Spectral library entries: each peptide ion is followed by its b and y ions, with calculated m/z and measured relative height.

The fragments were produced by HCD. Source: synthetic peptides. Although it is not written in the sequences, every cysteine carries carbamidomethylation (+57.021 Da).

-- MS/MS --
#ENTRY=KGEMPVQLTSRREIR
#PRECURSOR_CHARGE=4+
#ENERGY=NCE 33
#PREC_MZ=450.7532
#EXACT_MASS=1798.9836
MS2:
175.119, 720 "y1+"
186.124, 40 "b2+"
288.203, 280 "y2+"
315.166, 20 "b3+"
386.895, 40 "y9+++"
408.744, 20 "y6++"
442.239, 180 "b8++"
446.207, 120 "b4+"
452.269, 720 "y11+++"
495.949, 400 "y12+++"
515.809, 120 "y8++"
538.963, 140 "y13+++"
543.260, 60 "b5+"
557.970, 1000 "y14+++"
573.347, 160 "y4+"
579.839, 220 "y9++"
629.373, 120 "y10++"
642.328, 60 "b6+"
677.899, 660 "y11++"
743.420, 140 "y12++"

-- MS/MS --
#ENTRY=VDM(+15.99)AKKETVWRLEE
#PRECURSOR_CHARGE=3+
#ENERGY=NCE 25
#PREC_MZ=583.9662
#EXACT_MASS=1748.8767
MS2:
148.060, 284 "y1+"
215.103, 364 "b2+"
277.103, 34 "y2+"
345.186, 45 "b6++"
362.138, 148 "b3+"
366.687, 68 "y5++"
390.187, 34 "y3+"
409.707, 250 "b7++"
416.222, 68 "y6++"
433.175, 68 "b4+"
460.231, 330 "b8++"
466.745, 34 "y7++"
509.766, 557 "b9++"
531.267, 34 "y8++"
546.288, 193 "y4+"
561.270, 23 "b5+"
595.314, 125 "y9++"
602.805, 68 "b10++"
659.362, 114 "y10++"
680.856, 68 "b11++"
689.365, 80 "b6+"
694.880, 341 "y11++"
732.367, 1000 "y5+"
737.398, 114 "b12++"
768.398, 454 "y12++"
801.919, 261 "b13++"
818.408, 68 "b7+"
825.911, 705 "y13++"
831.436, 239 "y6+"
919.455, 68 "b8+"
932.484, 136 "y7+"
1061.526, 45 "y8+"

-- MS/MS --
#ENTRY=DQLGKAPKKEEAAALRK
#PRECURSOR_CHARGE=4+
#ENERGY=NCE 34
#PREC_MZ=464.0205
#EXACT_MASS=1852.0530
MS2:
147.113, 60 "y1+"
208.653, 20 "y3++"
244.093, 840 "b2+"
244.171, 120 "y4++"
279.690, 140 "y5++"
303.214, 70 "y2+"
315.208, 90 "y6++"
339.201, 20 "y9+++"
357.177, 60 "b3+"
379.730, 20 "y7++"
414.198, 20 "b4+"
414.251, 150 "y11+++"
416.298, 340 "y3+"
437.930, 170 "y12+++"
444.251, 120 "y8++"
480.628, 90 "y13+++"
483.790, 20 "b9++"
487.335, 730 "y4+"
499.635, 700 "y14+++"
508.298, 230 "y9++"
537.330, 1000 "y15+++"
548.311, 60 "b10++"
558.372, 490 "y5+"
569.656, 20 "b16+++"
572.346, 140 "y10++"
613.330, 80 "b6+"
620.872, 600 "y11++"
629.409, 250 "y6+"
648.351, 50 "b12++"
656.391, 500 "y12++"
683.870, 20 "b13++"
720.438, 40 "y13++"
748.949, 200 "y14++"
758.452, 140 "y7+"
887.495, 150 "y8+"
1015.589, 70 "y9+"

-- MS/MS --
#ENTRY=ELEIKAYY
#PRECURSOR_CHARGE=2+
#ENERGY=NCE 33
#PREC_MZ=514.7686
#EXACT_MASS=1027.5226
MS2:
182.081, 1000 "y1+"
243.134, 200 "b2+"
345.145, 200 "y2+"
372.177, 70 "b3+"
416.182, 20 "y3+"
485.261, 20 "b4+"
544.277, 540 "y4+"
657.361, 280 "y5+"
684.393, 60 "b6+"
786.403, 240 "y6+"
847.456, 40 "b7+"

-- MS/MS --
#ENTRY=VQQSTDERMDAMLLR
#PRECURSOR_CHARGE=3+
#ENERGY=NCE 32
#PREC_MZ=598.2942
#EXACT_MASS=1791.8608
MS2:
175.119, 150 "y1+"
228.134, 250 "b2+"
288.203, 20 "y2+"
356.193, 30 "b3+"
401.287, 40 "y3+"
503.270, 70 "y8++"
532.328, 30 "y4+"
567.792, 520 "y9++"
603.365, 170 "y5+"
625.305, 80 "y10++"
675.829, 70 "y11++"
718.392, 40 "y6+"
719.345, 480 "y12++"
783.374, 1000 "y13++"
847.403, 170 "y14++"
849.432, 50 "y7+"